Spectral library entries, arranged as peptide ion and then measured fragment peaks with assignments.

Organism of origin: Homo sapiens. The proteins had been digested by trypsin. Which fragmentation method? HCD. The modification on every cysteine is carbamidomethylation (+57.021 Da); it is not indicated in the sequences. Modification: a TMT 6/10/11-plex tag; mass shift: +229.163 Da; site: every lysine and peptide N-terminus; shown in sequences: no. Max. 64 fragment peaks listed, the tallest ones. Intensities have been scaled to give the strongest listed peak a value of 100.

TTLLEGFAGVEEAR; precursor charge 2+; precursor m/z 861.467
110.071/9% 115.087/8% 120.081/59%(immonium F) 136.076/54% 157.097/7%(internal-GV)
158.093/21%(y1-NH3) 159.092/23% 173.150/10% 175.119/71%(y1) 176.160/10%
188.160/11% 227.917/10% 228.135/8%(internal-AGV) 229.118/8%(internal-VE) 229.131/8%(y2-NH3)
230.170/100%(tag ion) 246.156/56%(y2) 287.192/11% 303.223/14%(a1) 331.218/32%(b1)
345.197/8% 360.141/8% 375.198/23%(y3) 376.276/28% 404.273/8%(a2)
414.257/8%(b2-H2O) 419.244/9% 432.266/46%(b2) 487.274/7% 490.320/12%
517.354/18%(a3) 545.349/48%(b3) 572.326/10% 576.337/8% 658.435/35%(b4)
660.335/15%(y6) 675.327/11% 691.403/10% 717.363/9% 731.369/14%(y7)
743.357/8% 787.476/30%(b5) 830.448/8% 839.459/8% 844.398/9%
844.501/42%(b6) 852.465/16%(prec-H2O 2+) 878.439/11%(y8) 935.458/63%(y9) 963.573/11%(a7)
991.566/15%(b7) 1062.599/19%(b8) 1064.500/37%(y10) 1119.625/28%(b9) 1177.585/44%(y11)
1218.698/9%(b10) 1290.669/26%(y12) 1347.729/11%(b11) 1391.719/35%(y13) 1492.765/21%
1549.795/8% 1563.805/37% 1564.802/65% 1566.815/41%
Certainty: confident